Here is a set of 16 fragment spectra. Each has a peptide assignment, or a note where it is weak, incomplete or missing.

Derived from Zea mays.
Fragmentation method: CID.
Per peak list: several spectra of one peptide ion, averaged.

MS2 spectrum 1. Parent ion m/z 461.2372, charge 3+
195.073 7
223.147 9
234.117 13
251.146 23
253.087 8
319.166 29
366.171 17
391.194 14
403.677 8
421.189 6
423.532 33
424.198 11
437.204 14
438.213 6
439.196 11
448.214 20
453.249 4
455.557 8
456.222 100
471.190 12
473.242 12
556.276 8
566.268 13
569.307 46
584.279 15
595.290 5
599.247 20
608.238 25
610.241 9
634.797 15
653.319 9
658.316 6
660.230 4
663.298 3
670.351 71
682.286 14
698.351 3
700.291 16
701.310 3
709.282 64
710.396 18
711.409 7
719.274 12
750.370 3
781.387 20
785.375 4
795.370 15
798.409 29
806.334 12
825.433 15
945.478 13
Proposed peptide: IHDAFQTLHGSR
Chance of being right: 99%
Close rivals: nothing close
Calculated mass: 1380.6898 Da; Matched intensity: 67%; Stretches of unproven order: G10-R12
Peak labels:
m/z 223.147: a2
m/z 251.146: b2
m/z 253.087: int(HD)
m/z 319.166: y3
m/z 366.171: b3
m/z 391.194: y7-NH3 2+
m/z 423.532: y11 3+
m/z 437.204: b4
m/z 438.213: y4-H2O
m/z 439.196: y4-NH3
m/z 448.214: int(AFQT)
m/z 455.557: parent-NH3 3+
m/z 456.222: y4
m/z 471.190: int(HDAF)
m/z 473.242: y8 2+
m/z 556.276: a5
m/z 566.268: y10 2+
m/z 569.307: y5
m/z 584.279: b5
m/z 595.290: b11-H2O 2+
m/z 634.797: y11 2+
m/z 653.319: y6-NH3
m/z 670.351: y6
m/z 781.387: y7-NH3
m/z 795.370: b7-H2O
m/z 798.409: y7
m/z 945.478: y8

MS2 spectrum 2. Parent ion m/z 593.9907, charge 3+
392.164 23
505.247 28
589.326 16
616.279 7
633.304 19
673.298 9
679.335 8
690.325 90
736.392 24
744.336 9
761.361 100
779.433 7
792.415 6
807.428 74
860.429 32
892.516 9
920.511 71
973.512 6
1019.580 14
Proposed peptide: KPSYLFALVAGQLGC(cam)R
Chance of being right: 99%
Close rivals: nothing close
Calculated mass: 1778.9502 Da; Matched intensity: 99%; Stretches of unproven order: K1-L5, G14-R16
Peak labels:
m/z 392.164: y3
m/z 505.247: y4
m/z 589.326: b5
m/z 616.279: y5-NH3
m/z 633.304: y5
m/z 673.298: y6-NH3
m/z 679.335: int(PSYLFA)
m/z 690.325: y6
m/z 736.392: b6
m/z 744.336: y7-NH3
m/z 761.361: y7
m/z 779.433: a7
m/z 807.428: b7
m/z 860.429: y8
m/z 892.516: a8
m/z 920.511: b8
m/z 973.512: y9
m/z 1019.580: b9

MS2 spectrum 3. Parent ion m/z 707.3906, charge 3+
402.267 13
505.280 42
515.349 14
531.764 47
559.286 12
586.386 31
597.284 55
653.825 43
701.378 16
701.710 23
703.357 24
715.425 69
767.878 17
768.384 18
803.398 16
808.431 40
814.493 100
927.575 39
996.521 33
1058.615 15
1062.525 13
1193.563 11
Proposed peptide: KPAAHPPYAEMIVEAIAALK
Chance of being right: 90%
Close rivals: nothing close
Calculated mass: 2119.1500 Da; Matched intensity: 98%; Stretches of unproven order: P2-H5, P6-E10, A17-K20
Peak labels:
m/z 402.267: y4
m/z 505.280: b5
m/z 515.349: y5
m/z 531.764: b10 2+
m/z 586.386: y6
m/z 597.284: b11 2+
m/z 653.825: b12 2+
m/z 701.378: parent-H2O 3+
m/z 701.710: parent-NH3 3+
m/z 703.357: b13 2+
m/z 715.425: y7
m/z 767.878: b14 2+
m/z 768.384: b14 2+ isotope
m/z 803.398: b15 2+
m/z 808.431: y15 2+
m/z 814.493: y8
m/z 927.575: y9
m/z 996.521: y19 2+
m/z 1058.615: y10
m/z 1062.525: b10
m/z 1193.563: b11

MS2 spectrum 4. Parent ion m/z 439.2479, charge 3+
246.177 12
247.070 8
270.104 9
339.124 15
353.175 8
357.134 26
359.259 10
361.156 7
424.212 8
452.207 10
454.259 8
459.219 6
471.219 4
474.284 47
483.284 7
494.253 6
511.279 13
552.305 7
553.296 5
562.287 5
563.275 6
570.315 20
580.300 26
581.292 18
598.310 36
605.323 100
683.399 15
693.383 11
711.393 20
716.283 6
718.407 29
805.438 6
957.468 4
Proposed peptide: KLPDGSLMDIVK
Chance of being right: 99%
Close rivals: nothing close
Calculated mass: 1314.7217 Da; Matched intensity: 80%; Stretches of unproven order: K1-D4, V11-K12
Peak labels:
m/z 246.177: y2
m/z 247.070: int(MD)
m/z 270.104: int(PDG)
m/z 357.134: int(PDGS)
m/z 359.259: y3
m/z 454.259: b4
m/z 459.219: int(MDIV)
m/z 474.284: y4
m/z 483.284: a5
m/z 494.253: b5-NH3
m/z 511.279: b5
m/z 570.315: a6
m/z 580.300: b6-H2O
m/z 598.310: b6
m/z 605.323: y5
m/z 683.399: a7
m/z 693.383: b7-H2O
m/z 711.393: b7
m/z 718.407: y6
m/z 805.438: y7

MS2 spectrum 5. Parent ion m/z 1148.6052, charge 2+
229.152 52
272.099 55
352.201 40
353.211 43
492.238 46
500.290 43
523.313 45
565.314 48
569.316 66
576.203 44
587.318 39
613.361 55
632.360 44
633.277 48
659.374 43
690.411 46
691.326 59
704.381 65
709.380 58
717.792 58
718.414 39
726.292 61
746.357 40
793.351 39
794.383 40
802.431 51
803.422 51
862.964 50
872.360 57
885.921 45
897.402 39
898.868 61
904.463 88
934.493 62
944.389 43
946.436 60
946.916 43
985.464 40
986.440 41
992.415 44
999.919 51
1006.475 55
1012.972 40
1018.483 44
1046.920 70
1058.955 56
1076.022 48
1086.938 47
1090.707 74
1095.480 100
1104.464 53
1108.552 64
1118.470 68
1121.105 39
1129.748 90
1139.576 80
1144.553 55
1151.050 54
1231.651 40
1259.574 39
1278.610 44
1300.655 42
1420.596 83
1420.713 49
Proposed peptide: LGFSIISTGGTASSLEASGVNVTK
Chance of being right: 60%
Close rivals: anything else (confidence 40%)
Peak labels:
m/z 500.290: b5-H2O
m/z 587.318: y12-H2O 2+
m/z 613.361: b6-H2O
m/z 690.411: a7
m/z 704.381: y7
m/z 718.414: b7
m/z 904.463: y9
m/z 1139.576: parent-H2O 2+
m/z 1420.713: y15

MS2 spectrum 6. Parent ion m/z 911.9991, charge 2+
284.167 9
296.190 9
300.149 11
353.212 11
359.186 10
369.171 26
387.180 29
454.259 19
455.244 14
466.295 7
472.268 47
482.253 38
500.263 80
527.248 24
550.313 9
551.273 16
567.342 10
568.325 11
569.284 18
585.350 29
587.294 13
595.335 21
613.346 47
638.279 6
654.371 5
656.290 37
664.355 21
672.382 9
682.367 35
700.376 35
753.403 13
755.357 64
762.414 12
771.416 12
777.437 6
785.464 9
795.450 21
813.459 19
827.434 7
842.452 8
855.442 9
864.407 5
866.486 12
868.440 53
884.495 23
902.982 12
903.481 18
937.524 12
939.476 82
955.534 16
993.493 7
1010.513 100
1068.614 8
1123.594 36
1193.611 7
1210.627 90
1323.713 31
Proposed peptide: LGESLISLAAIVENEHK
Chance of being right: 99%
Close rivals: nothing close
Calculated mass: 1821.9836 Da; Matched intensity: 84%; From protein: Eukaryotic translation initiation factor 3 subunit A (TIF3A1, Q9XHR2); Organism: Zea mays; Stretches of unproven order: G2-E3, N14-E15, H16-K17
Peak labels:
m/z 284.167: y2
m/z 300.149: b3
m/z 359.186: a4
m/z 369.171: b4-H2O
m/z 387.180: b4
m/z 472.268: a5
m/z 482.253: b5-H2O
m/z 500.263: b5
m/z 527.248: y4
m/z 585.350: a6
m/z 595.335: b6-H2O
m/z 613.346: b6
m/z 638.279: y5-H2O
m/z 656.290: y5
m/z 672.382: a7
m/z 682.367: b7-H2O
m/z 700.376: b7
m/z 753.403: y14-H2O 2+
m/z 755.357: y6
m/z 762.414: y14 2+
m/z 785.464: a8
m/z 795.450: b8-H2O
m/z 813.459: b8
m/z 855.442: y16 2+
m/z 866.486: b9-H2O
m/z 868.440: y7
m/z 884.495: b9
m/z 902.982: parent-H2O 2+
m/z 903.481: parent-H2O 2+ isotope
m/z 937.524: b10-H2O
m/z 939.476: y8
m/z 955.534: b10
m/z 993.493: y9-NH3
m/z 1010.513: y9
m/z 1068.614: b11
m/z 1123.594: y10
m/z 1210.627: y11
m/z 1323.713: y12

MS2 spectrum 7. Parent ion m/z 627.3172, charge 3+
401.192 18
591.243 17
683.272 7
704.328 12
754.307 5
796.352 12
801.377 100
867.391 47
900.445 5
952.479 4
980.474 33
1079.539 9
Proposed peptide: IMHDEGLALVPLWDDR
Chance of being right: 90%
Close rivals: nothing close
Calculated mass: 1878.9298 Da; Matched intensity: 98%; Stretches of unproven order: I1-G6, W13-R16
Peak labels:
m/z 401.192: y6 2+
m/z 591.243: y4
m/z 683.272: b6
m/z 704.328: y5
m/z 796.352: b7
m/z 801.377: y6
m/z 867.391: b8
m/z 900.445: y7
m/z 952.479: a9
m/z 980.474: b9
m/z 1079.539: b10

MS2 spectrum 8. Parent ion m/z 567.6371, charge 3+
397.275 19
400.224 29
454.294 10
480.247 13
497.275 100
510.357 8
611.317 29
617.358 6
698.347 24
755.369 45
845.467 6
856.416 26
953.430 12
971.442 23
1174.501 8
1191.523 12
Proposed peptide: IVALLGYDTGSNPPQR
Chance of being right: 99%
Close rivals: nothing close
Calculated mass: 1699.8893 Da; Matched intensity: 96%; Stretches of unproven order: I1-L4, G6-Y7, P14-R16
Peak labels:
m/z 397.275: b4
m/z 400.224: y3
m/z 480.247: y4-NH3
m/z 497.275: y4
m/z 510.357: b5
m/z 611.317: y5
m/z 698.347: y6
m/z 755.369: y7
m/z 845.467: b8
m/z 856.416: y8
m/z 953.430: y9-H2O
m/z 971.442: y9
m/z 1174.501: y11-NH3
m/z 1191.523: y11

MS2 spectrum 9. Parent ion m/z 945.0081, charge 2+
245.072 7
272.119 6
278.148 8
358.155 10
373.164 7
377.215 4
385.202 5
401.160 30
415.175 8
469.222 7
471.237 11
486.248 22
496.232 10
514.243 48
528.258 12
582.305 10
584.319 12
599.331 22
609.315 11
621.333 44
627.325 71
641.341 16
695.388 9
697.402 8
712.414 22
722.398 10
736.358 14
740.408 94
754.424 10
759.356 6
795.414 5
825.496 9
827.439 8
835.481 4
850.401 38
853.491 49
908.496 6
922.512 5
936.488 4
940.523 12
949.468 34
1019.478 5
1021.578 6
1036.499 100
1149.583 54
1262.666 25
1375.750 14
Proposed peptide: GVDEILLISVNDPFVMK
Chance of being right: 99%
Close rivals: nothing close
Calculated mass: 1888.0016 Da; Matched intensity: 87%; Stretches of unproven order: G1-D3, P13-F14, M16-K17
Peak labels:
m/z 245.072: int(DE)
m/z 272.119: b3
m/z 278.148: y2
m/z 358.155: int(DEI)
m/z 373.164: a4
m/z 377.215: y3
m/z 401.160: b4
m/z 471.237: int(DEIL)
m/z 486.248: a5
m/z 496.232: b5-H2O
m/z 514.243: b5
m/z 599.331: a6
m/z 609.315: b6-H2O
m/z 621.333: y5
m/z 627.325: b6
m/z 712.414: a7
m/z 722.398: b7-H2O
m/z 736.358: y6
m/z 740.408: b7
m/z 825.496: a8
m/z 835.481: b8-H2O
m/z 850.401: y7
m/z 853.491: b8
m/z 922.512: b9-H2O
m/z 936.488: parent-NH3 2+
m/z 940.523: b9
m/z 949.468: y8
m/z 1019.478: y9-NH3
m/z 1021.578: b10-H2O
m/z 1036.499: y9
m/z 1149.583: y10
m/z 1262.666: y11
m/z 1375.750: y12

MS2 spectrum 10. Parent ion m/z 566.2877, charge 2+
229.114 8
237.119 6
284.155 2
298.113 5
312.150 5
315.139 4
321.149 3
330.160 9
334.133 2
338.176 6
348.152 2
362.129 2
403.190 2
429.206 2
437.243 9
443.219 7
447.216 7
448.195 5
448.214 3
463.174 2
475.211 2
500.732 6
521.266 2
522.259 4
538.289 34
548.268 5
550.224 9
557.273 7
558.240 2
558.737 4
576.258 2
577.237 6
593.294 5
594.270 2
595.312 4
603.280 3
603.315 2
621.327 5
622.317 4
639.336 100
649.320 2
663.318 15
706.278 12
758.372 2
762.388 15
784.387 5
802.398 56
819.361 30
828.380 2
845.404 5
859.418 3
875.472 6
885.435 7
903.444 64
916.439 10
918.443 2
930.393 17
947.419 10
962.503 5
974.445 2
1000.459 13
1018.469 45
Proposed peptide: LDTYTTVYR
Chance of being right: 99%
Close rivals: nothing close
Calculated mass: 1130.5608 Da; Matched intensity: 63%; Stretches of unproven order: Y8-R9
Peak labels:
m/z 229.114: b2
m/z 312.150: b3-H2O
m/z 321.149: y2-NH3
m/z 330.160: b3
m/z 338.176: y2
m/z 437.243: y3
m/z 443.219: y7-H2O 2+
m/z 475.211: b4-H2O
m/z 500.732: y8-H2O 2+
m/z 521.266: y4-NH3
m/z 538.289: y4
m/z 557.273: parent-H2O 2+
m/z 576.258: b5-H2O
m/z 594.270: b5
m/z 621.327: y5-H2O
m/z 639.336: y5
m/z 784.387: y6-H2O
m/z 802.398: y6
m/z 885.435: y7-H2O
m/z 903.444: y7
m/z 1000.459: y8-H2O
m/z 1018.469: y8

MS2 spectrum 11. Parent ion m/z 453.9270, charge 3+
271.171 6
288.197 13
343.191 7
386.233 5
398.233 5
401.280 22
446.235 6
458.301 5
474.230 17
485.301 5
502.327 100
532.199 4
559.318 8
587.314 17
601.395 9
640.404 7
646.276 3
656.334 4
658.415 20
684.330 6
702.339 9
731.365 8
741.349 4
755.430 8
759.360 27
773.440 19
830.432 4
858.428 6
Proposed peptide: KVDMLDGVTILR
Chance of being right: 99%
Close rivals: nothing close
Calculated mass: 1358.7592 Da; Matched intensity: 93%; Stretches of unproven order: K1-D3, L11-R12
Peak labels:
m/z 271.171: y2-NH3
m/z 288.197: y2
m/z 343.191: b3
m/z 401.280: y3
m/z 446.235: a4
m/z 474.230: b4
m/z 485.301: y4-NH3
m/z 502.327: y4
m/z 559.318: a5
m/z 587.314: b5
m/z 601.395: y5
m/z 640.404: y6-H2O
m/z 658.415: y6
m/z 684.330: b6-H2O
m/z 702.339: b6
m/z 731.365: a7
m/z 741.349: b7-H2O
m/z 755.430: y7-H2O
m/z 759.360: b7
m/z 773.440: y7
m/z 830.432: a8
m/z 858.428: b8

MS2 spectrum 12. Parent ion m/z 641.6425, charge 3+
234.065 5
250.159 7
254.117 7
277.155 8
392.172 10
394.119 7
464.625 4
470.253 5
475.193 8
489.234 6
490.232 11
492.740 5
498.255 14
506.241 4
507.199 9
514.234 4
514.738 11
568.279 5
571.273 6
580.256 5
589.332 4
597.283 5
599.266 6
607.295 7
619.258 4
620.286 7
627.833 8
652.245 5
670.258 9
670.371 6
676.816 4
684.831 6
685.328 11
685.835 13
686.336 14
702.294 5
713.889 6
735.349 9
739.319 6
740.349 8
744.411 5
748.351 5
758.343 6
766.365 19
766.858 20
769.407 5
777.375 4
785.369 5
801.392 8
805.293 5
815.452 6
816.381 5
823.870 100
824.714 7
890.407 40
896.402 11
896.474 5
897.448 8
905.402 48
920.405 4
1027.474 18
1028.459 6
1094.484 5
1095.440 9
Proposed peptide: IYDYDILHGLTEDEAR
Chance of being right: 99%
Close rivals: nothing close
Calculated mass: 1921.9058 Da; Matched intensity: 51%; Stretches of unproven order: G9-T11, E12-R16
Peak labels:
m/z 277.155: b2
m/z 392.172: b3
m/z 394.119: int(DYD)
m/z 507.199: int(DYDI)
m/z 514.234: y9 2+
m/z 619.258: y5
m/z 652.245: b5-H2O
m/z 670.258: b5
m/z 684.831: y12 2+
m/z 702.294: y6-H2O
m/z 766.365: y13 2+
m/z 766.858: y13 2+ isotope
m/z 816.381: y7-NH3
m/z 823.870: y14 2+
m/z 890.407: y8
m/z 896.402: y15-H2O 2+
m/z 905.402: y15 2+
m/z 1027.474: y9

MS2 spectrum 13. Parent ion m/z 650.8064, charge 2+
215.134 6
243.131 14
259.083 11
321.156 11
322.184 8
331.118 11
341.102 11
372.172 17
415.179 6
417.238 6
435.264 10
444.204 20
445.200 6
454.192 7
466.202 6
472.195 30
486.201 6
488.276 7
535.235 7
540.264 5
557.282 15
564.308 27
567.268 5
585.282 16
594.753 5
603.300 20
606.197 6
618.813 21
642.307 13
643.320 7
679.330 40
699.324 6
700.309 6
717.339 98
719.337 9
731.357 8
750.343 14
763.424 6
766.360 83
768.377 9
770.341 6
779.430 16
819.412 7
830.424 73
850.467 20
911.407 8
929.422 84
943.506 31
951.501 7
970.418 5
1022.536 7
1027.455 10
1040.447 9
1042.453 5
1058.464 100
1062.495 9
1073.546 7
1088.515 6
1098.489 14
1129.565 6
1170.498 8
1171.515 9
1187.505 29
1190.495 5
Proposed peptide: IEEYSDEIFR
Chance of being right: 99%
Close rivals: nothing close
Calculated mass: 1299.5983 Da; Matched intensity: 40%; Stretches of unproven order: F9-R10
Peak labels:
m/z 215.134: a2
m/z 243.131: b2
m/z 322.184: y2
m/z 372.172: b3
m/z 435.264: y3
m/z 535.235: b4
m/z 564.308: y4
m/z 679.330: y5
m/z 766.360: y6
m/z 911.407: y7-H2O
m/z 929.422: y7
m/z 1040.447: y8-H2O
m/z 1058.464: y8
m/z 1187.505: y9

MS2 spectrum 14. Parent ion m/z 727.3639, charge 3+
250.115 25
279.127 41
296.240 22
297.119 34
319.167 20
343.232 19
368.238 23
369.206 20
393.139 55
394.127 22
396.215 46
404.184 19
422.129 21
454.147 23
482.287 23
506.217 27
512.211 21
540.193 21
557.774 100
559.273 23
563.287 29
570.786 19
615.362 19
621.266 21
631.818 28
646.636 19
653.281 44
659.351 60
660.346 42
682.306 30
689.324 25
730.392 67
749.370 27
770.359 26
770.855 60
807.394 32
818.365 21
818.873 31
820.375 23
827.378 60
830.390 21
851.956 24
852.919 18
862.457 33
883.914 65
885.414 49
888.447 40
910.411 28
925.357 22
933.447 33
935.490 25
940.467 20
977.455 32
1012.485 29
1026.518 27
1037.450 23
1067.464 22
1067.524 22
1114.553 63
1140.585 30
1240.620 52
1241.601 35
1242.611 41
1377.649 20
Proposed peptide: GVASVINYDFPESAAAYIHR
Chance of being right: 90%
Close rivals: nothing close
Calculated mass: 2179.0698 Da; Matched intensity: 38%; Stretches of unproven order: G1-V2, A3-S4, Y8-F10, P11-E12, S13-A14, A16-R20
Peak labels:
m/z 393.139: int(NYD)
m/z 396.215: b5-H2O
m/z 506.217: int(INYD)
m/z 540.193: int(NYDF)
m/z 557.774: y10 2+
m/z 659.351: y5
m/z 660.346: y5 isotope
m/z 730.392: y6
m/z 770.359: y13 2+
m/z 818.365: y14-H2O 2+
m/z 818.873: y14-NH3 2+
m/z 827.378: y14 2+
m/z 883.914: y15 2+
m/z 888.447: y8
m/z 933.447: y16 2+
m/z 1012.485: y18 2+
m/z 1114.553: y10

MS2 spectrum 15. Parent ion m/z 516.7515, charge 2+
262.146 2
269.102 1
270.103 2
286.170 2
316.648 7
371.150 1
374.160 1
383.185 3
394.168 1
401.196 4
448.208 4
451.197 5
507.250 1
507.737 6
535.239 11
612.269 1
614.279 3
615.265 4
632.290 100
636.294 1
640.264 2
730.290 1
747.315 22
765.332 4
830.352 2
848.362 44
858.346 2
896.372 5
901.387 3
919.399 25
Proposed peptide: IATDPSGESR
Chance of being right: 99%
Close rivals: nothing close
Calculated mass: 1031.4884 Da; Matched intensity: 92%; Stretches of unproven order: G7-E8, S9-R10
Peak labels:
m/z 262.146: y2
m/z 286.170: b3
m/z 316.648: y6 2+
m/z 371.150: int(PSGE)
m/z 374.160: y7 2+
m/z 383.185: b4-H2O
m/z 401.196: b4
m/z 448.208: y4
m/z 451.197: y9-H2O 2+
m/z 507.737: parent-H2O 2+
m/z 535.239: y5
m/z 614.279: y6-H2O
m/z 615.265: y6-NH3
m/z 632.290: y6
m/z 730.290: y7-NH3
m/z 747.315: y7
m/z 830.352: y8-H2O
m/z 848.362: y8
m/z 901.387: y9-H2O
m/z 919.399: y9

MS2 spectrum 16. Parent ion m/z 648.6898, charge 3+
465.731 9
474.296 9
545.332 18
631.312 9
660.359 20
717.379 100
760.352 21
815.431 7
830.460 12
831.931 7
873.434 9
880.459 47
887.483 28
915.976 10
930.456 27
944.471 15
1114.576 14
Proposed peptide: IAPPHEGIELGIGDASVIR
Chance of being right: 99%
Close rivals: nothing close
Calculated mass: 1943.0476 Da; Matched intensity: 82%; Stretches of unproven order: P4-I8, S16-R19
Peak labels:
m/z 474.296: y4
m/z 545.332: y5
m/z 631.312: int(PPHEGI)
m/z 660.359: y6
m/z 717.379: y7
m/z 815.431: b8
m/z 830.460: y8
m/z 831.931: y16 2+
m/z 880.459: y17 2+
m/z 887.483: y9
m/z 915.976: y18 2+
m/z 944.471: b9
m/z 1114.576: b11